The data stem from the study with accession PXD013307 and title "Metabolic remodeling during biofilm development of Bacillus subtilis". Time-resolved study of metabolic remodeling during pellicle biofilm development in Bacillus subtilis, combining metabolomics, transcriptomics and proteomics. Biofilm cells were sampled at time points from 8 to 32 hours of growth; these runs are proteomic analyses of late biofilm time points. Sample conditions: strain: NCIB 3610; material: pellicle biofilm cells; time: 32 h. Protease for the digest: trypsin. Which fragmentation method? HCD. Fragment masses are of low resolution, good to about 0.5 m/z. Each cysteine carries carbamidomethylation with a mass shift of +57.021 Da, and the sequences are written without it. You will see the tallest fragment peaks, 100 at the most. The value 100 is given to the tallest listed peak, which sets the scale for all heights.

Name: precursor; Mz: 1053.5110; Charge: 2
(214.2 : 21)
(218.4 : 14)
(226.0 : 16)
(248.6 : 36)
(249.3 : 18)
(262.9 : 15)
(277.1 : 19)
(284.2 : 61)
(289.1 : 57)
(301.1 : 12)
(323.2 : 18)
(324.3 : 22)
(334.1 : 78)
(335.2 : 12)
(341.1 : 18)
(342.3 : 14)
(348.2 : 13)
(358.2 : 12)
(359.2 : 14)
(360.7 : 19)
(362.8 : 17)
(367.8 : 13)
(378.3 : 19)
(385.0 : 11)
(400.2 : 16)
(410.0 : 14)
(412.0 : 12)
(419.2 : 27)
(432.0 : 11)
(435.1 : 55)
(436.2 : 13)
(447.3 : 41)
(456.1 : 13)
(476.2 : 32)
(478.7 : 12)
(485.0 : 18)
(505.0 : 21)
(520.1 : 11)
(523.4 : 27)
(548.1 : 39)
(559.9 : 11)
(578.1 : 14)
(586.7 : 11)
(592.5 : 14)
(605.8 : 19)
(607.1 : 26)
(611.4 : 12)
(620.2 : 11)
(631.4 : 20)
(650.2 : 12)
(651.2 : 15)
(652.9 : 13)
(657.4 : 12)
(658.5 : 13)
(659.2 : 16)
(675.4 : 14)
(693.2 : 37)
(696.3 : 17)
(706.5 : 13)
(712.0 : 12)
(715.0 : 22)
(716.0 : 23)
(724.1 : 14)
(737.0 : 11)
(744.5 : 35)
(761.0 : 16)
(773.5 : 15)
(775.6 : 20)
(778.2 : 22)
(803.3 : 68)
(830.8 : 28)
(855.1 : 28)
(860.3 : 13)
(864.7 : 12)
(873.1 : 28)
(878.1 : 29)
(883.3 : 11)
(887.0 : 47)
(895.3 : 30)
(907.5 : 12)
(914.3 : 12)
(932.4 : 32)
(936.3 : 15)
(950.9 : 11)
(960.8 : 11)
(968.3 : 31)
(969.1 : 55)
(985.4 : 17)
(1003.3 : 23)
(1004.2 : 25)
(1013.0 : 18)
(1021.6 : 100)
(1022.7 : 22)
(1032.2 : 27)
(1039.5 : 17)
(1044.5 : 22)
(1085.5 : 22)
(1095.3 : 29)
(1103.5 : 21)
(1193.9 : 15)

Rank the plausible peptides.
VAYIGDGNNVAHSLM[+15.9949]IGCAK
Estimated confidence: 99%

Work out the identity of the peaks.
y3 378.3
y4 435.1
y5 548.1
y8 895.3
y10 1103.5
y14(2+) 744.5
y17(2+) 887.0
y18(2+) 968.3
b3 334.1
b4 447.3
b10 1003.3
b10-H2O 985.4
a4 419.2
a5 476.2
precursor-H2O(2+) 1044.5
y4 isotope 436.2

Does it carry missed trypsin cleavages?
Missed sites: 0.

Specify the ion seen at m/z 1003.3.
At m/z 1003.3: b10, corresponding to the first 10 residues (VAYIGDGNNV), charge 1+.